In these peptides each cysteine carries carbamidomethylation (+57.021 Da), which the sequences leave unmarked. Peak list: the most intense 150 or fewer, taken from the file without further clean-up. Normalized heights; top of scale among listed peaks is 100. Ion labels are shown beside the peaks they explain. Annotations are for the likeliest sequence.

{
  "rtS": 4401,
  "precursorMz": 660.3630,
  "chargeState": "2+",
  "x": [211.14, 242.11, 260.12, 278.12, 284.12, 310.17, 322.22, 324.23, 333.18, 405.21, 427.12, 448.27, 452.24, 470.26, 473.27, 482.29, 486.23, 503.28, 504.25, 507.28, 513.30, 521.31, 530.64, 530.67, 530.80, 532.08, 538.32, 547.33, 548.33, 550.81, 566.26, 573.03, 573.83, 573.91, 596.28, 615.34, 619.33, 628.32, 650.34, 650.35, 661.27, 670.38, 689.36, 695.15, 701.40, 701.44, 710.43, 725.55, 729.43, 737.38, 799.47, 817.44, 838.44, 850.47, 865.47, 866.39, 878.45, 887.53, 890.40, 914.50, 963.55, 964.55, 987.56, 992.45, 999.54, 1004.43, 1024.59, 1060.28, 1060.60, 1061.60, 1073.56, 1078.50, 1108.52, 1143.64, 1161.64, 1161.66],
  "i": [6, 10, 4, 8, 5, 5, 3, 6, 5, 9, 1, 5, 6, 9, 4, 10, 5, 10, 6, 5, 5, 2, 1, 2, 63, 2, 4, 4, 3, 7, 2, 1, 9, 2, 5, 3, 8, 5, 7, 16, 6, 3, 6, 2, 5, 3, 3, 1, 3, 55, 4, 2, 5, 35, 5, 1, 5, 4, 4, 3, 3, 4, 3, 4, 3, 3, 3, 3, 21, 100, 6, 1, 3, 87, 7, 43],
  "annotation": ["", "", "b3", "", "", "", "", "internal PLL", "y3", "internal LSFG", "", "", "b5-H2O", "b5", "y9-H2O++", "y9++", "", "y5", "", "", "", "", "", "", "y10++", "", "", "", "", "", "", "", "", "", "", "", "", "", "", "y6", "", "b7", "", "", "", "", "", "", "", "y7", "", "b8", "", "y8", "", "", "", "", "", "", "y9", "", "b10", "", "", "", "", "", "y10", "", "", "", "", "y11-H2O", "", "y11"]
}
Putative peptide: ASTPLLSFGLADK
Assignment confidence: near certain, 99%
PTMs: none
Chemical formula: C60H98N14O19
Monoisotopic mass: 1318.7133 Da
Precursor error: -1.4 ppm
Matched intensity: 55%
Cleavages seen: 8 of 12
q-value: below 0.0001
Protein's organism: Flavobacterium johnsoniae
Observed mass: 1318.711 Da

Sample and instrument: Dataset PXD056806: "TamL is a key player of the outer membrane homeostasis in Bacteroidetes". Taxon: Flavobacterium johnsoniae. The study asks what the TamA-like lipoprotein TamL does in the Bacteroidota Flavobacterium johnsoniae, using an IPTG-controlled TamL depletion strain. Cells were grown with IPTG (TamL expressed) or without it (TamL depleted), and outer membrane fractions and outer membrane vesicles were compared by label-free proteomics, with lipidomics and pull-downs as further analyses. Recorded for this sample: medium: CYE medium. The sample was digested using trypsin. Note that the instrument was timsTOF Pro.